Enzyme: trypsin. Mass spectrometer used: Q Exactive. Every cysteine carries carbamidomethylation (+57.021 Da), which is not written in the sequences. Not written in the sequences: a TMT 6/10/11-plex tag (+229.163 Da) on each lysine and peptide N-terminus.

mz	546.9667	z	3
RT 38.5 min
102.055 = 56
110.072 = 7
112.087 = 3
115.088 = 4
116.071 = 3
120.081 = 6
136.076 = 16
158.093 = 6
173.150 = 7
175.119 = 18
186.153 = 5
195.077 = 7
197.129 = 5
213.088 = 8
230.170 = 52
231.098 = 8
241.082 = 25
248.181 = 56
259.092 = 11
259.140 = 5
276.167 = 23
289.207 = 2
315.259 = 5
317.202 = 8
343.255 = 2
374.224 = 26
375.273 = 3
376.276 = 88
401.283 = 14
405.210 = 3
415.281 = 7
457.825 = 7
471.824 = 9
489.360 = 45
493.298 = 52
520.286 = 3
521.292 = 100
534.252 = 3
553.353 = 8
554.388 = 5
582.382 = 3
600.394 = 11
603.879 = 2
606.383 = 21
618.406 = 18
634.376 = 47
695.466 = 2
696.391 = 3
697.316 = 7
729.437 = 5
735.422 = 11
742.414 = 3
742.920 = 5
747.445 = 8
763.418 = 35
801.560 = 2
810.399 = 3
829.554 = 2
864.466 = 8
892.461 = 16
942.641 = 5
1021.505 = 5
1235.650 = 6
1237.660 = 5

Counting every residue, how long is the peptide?
It has 10 residues.

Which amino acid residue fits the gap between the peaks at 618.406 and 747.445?
The gap amounts to 129.039; the matching residue is glutamate (E) at residue mass 129.043.

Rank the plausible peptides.
* SGFIEEEELK (firm)

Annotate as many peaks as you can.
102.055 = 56 [immonium E]
110.072 = 7 [unknown]
112.087 = 3 [unknown]
115.088 = 4 [unknown]
116.071 = 3 [unknown]
120.081 = 6 [immonium F]
136.076 = 16 [unknown]
158.093 = 6 [unknown]
173.150 = 7 [unknown]
175.119 = 18 [unknown]
186.153 = 5 [unknown]
195.077 = 7 [unknown]
197.129 = 5 [unknown]
213.088 = 8 [unknown]
230.170 = 52 [intact tag]
231.098 = 8 [int EE-CO]
241.082 = 25 [int EE-H2O]
248.181 = 56 [unknown]
259.092 = 11 [int EE]
259.140 = 5 [unknown]
276.167 = 23 [unknown]
289.207 = 2 [a1]
315.259 = 5 [unknown]
317.202 = 8 [b1]
343.255 = 2 [unknown]
374.224 = 26 [b2]
375.273 = 3 [unknown]
376.276 = 88 [y1]
401.283 = 14 [unknown]
405.210 = 3 [unknown]
415.281 = 7 [unknown]
457.825 = 7 [unknown]
471.824 = 9 [unknown]
489.360 = 45 [y2]
493.298 = 52 [a3]
520.286 = 3 [unknown]
521.292 = 100 [b3]
534.252 = 3 [unknown]
553.353 = 8 [unknown]
554.388 = 5 [unknown]
582.382 = 3 [unknown]
600.394 = 11 [y3-H2O]
603.879 = 2 [unknown]
606.383 = 21 [a4]
618.406 = 18 [y3]
634.376 = 47 [b4]
695.466 = 2 [unknown]
696.391 = 3 [unknown]
697.316 = 7 [unknown]
729.437 = 5 [y4-H2O]
735.422 = 11 [a5]
742.414 = 3 [unknown]
742.920 = 5 [unknown]
747.445 = 8 [y4]
763.418 = 35 [b5]
801.560 = 2 [unknown]
810.399 = 3 [unknown]
829.554 = 2 [unknown]
864.466 = 8 [a6]
892.461 = 16 [b6]
942.641 = 5 [unknown]
1021.505 = 5 [b7]
1235.650 = 6 [unknown]
1237.660 = 5 [unknown]

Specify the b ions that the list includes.
b1, b2, b3, b4, b5, b6 and b7.

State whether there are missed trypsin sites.
None.

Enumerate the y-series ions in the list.
y1, y2, y3 and y4.

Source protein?
Parvalbumin-7 (pvalb7, Q804W2), residues 56 to 65 (not unique: other genes encoding it, 3).